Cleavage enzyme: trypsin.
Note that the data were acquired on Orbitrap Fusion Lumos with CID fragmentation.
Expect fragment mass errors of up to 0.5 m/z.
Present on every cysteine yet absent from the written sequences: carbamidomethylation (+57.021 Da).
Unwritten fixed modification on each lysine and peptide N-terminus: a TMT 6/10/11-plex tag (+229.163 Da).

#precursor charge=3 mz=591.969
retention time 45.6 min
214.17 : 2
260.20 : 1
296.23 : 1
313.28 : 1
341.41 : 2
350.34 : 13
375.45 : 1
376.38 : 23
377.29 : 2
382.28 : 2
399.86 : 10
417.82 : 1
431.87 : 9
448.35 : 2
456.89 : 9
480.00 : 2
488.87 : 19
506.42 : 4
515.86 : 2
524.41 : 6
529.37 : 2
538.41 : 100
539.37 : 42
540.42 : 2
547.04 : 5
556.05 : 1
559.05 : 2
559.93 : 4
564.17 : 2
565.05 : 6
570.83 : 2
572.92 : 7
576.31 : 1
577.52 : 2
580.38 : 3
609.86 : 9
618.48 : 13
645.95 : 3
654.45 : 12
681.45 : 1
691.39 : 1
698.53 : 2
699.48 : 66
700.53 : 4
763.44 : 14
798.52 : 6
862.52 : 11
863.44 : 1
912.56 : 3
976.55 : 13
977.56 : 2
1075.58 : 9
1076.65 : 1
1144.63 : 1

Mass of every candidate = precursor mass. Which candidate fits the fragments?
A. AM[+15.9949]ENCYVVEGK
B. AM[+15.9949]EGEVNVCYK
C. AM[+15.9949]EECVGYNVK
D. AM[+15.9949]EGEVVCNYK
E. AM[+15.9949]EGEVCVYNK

Answer: B, AM[+15.9949]EGEVNVCYK. How many b and y ions does each candidate match? 4 for A, 16 for B, 3 for C, 10 for D and 9 for E.

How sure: 0.99
Explained peaks:
350.34,y3^2
376.38,y1
377.29,y1 isotope
399.86,y4^2
431.87,b6^2
448.35,b2
456.89,y5^2
488.87,b7^2
506.42,y6^2
529.37,b8-18^2
538.41,b8^2
539.37,y2
540.42,y2 isotope
570.83,y7^2
618.48,b9^2
699.48,y3
700.53,y3 isotope
763.44,b5
798.52,y4
862.52,b6
863.44,b6 isotope
912.56,y5
976.55,b7
977.56,b7 isotope
1075.58,b8
1076.65,b8 isotope